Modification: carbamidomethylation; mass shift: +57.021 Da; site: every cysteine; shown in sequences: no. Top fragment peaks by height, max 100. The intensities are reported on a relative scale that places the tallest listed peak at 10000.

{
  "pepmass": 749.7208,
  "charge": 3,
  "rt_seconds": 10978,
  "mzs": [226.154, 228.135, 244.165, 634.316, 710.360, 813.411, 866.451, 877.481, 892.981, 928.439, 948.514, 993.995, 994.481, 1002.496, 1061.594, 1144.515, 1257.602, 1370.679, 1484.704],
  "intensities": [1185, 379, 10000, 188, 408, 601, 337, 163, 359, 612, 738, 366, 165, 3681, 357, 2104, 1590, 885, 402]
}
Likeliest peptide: DALRELDDSEILNKYIDPK (prob. 0.90)
Formula: C98H159N25O35
Matched intensity: 90%
Backbone bonds with an ion: 7 of 18
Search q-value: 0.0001
Source protein: Glutamylpolyamine synthetase (spuI, Q88CJ6)
Residues: 408-426
Taxon: Pseudomonas putida
Measured neutral mass: 2246.141 Da
Peak labels:
- 244.165: y2 +PK
- 877.481: y7
- 813.411: b7
- 928.439: b8 +D
- 1144.515: b10 +SE
- 1257.602: b11 +I
- 1370.679: b12 +L
- 1484.704: b13 +N
- 1002.496: b17++
- 226.154: y2-H2O
- 993.995: b17-NH3++
- 228.135: int LN

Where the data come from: The sample under study is from Pseudomonas putida KT2440. The sample: strain: PaW85 (KT2440 isogenic); material: whole cells; genotype: truA deletion; medium: M9 glucose + casamino acids; time: mid-log phase. Digestion enzyme: trypsin. MS instrument: LTQ Orbitrap XL.